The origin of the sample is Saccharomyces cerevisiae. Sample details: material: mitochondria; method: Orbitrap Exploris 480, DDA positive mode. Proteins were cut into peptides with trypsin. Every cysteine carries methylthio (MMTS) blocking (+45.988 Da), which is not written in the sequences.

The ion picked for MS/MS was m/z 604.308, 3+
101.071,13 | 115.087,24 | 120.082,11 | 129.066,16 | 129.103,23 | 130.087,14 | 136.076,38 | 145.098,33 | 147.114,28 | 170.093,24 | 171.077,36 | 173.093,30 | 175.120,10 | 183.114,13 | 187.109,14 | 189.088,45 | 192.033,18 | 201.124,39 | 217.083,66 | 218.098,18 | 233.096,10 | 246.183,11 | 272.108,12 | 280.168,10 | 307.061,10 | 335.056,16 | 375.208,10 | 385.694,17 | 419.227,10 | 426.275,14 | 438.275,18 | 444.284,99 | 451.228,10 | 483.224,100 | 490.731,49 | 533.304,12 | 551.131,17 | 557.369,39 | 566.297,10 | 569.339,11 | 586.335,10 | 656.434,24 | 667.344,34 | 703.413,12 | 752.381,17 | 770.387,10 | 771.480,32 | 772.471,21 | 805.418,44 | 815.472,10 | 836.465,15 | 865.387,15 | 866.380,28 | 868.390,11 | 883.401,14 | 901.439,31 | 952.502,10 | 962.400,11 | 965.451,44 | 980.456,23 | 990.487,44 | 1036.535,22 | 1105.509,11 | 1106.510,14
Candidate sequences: {"M(ox)DATTPLLTVANSHPAR": "likely"}
Precursor neutral mass: 1809.902 Da
Matched peaks:
175.12,y1
752.38,y7
952.50,y9
533.30,y10++